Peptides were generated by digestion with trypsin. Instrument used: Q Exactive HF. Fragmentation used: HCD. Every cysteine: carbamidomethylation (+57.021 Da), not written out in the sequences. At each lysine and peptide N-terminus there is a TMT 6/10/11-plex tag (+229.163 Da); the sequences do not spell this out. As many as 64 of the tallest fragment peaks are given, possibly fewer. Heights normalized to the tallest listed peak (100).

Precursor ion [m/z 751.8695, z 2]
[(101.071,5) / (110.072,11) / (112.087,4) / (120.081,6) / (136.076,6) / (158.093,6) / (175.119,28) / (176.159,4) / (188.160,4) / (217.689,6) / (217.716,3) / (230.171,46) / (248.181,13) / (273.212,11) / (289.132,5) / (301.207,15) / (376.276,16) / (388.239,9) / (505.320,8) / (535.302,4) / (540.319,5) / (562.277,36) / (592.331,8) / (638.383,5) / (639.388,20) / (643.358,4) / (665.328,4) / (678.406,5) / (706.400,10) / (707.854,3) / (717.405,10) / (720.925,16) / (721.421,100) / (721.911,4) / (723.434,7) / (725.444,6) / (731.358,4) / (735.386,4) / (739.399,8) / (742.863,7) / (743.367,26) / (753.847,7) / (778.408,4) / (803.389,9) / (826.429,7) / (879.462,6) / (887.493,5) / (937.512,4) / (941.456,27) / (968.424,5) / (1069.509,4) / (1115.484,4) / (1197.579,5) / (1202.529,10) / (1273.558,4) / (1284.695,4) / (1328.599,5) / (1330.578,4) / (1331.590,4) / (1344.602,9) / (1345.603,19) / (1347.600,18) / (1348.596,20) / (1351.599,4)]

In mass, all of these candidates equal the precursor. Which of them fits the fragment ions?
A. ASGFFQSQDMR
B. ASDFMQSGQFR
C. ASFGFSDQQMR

Choose C, ASFGFSDQQMR. Matches among the b and y ions: 9 for A, 6 for B and 15 for C.

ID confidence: almost certain
Peak identities:
m/z 230.171: cleaved tag
m/z 562.277: y4
m/z 175.119: y1
m/z 941.456: b7
m/z 301.207: b1
m/z 273.212: a1
m/z 1202.529: y10
m/z 388.239: b2
m/z 592.331: b4
m/z 739.399: b5
m/z 826.429: b6
m/z 742.863: p-18^2
m/z 158.093: y1-17
m/z 120.081: imm F
m/z 968.424: y8
m/z 1197.579: b9
m/z 101.071: imm Q
m/z 289.132: y2-17
m/z 1328.599: b10
m/z 1069.509: b8
m/z 535.302: b3
m/z 112.087: imm R-17
m/z 1115.484: y9